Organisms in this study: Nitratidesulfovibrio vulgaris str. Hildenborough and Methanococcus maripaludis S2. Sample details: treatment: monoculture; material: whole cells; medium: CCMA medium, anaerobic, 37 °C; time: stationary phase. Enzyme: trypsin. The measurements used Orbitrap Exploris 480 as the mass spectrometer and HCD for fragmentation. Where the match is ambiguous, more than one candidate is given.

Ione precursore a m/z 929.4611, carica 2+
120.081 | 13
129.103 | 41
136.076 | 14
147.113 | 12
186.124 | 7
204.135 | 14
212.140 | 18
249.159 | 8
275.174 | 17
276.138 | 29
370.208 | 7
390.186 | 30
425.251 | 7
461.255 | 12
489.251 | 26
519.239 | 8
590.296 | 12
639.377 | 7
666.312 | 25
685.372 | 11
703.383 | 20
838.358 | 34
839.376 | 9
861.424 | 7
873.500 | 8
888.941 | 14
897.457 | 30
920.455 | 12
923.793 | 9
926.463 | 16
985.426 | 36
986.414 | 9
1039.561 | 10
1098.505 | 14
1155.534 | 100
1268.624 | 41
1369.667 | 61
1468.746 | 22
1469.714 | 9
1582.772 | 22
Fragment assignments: y1 147.113, y2 204.135, y3 275.174, y5 519.239, y6 666.312, y8 838.358, y9 985.426, y10 1098.505, y11 1155.534, y12 1268.624, y13 1369.667, y14 1468.746, y15 1582.772, b2 276.138, b3 390.186, b4 489.251, b5 590.296, b6 703.383, b8 873.500, y1-H2O 129.103, y2-H2O 186.124, b2-CH4SO 212.140, b4-CH4SO 425.251, b6-H2O 685.372, a4 461.255, p-CH4SO++ 897.457, p-H2O++ 920.455, immonium F 120.081
Possible sequences:
- M(ox)KNVTIGLFGDFEDAGK [confident, 99%]
Calculated mass: 1856.8979 Da; Precursor mass error: +5.3 ppm; Share of listed intensity explained: 85%; Bond coverage: 13 of 16; Source protein: Elongation factor Tu, domain 2 (MMP0738, Q6LZ91); Position in protein: 1-17